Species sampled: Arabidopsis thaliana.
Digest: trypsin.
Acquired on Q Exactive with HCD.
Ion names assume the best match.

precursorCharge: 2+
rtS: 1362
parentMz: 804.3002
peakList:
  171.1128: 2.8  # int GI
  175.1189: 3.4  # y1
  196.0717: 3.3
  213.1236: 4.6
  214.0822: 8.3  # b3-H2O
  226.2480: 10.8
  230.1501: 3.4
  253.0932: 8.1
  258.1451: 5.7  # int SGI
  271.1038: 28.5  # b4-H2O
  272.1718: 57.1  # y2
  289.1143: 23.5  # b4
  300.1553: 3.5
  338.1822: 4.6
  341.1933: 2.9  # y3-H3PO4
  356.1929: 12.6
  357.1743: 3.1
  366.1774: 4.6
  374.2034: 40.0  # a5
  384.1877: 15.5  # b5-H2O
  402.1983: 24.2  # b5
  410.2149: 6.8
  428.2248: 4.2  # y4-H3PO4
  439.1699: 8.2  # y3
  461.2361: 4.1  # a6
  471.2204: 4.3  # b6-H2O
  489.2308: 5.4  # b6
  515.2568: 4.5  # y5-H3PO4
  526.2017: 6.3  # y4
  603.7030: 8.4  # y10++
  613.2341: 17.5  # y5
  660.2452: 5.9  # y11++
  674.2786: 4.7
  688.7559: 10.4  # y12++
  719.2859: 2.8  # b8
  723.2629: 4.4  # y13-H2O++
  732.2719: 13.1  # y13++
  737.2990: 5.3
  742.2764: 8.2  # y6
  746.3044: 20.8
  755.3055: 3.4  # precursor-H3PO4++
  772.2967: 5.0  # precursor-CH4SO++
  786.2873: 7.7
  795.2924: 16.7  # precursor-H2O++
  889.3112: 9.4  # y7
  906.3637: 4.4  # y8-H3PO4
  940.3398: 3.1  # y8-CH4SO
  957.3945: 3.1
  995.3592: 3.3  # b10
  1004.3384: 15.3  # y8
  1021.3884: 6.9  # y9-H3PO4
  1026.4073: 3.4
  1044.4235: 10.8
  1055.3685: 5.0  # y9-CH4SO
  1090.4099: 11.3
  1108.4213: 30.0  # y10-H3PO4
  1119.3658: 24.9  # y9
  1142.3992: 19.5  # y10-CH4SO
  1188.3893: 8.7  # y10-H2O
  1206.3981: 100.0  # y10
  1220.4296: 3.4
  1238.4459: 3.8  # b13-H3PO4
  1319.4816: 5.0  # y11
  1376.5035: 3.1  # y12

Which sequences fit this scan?
GSSGISDDM(ox)ESSS(ph)PR
Assignment confidence: confident, 99%
Competing matches: none

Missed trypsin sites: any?
Count: 0.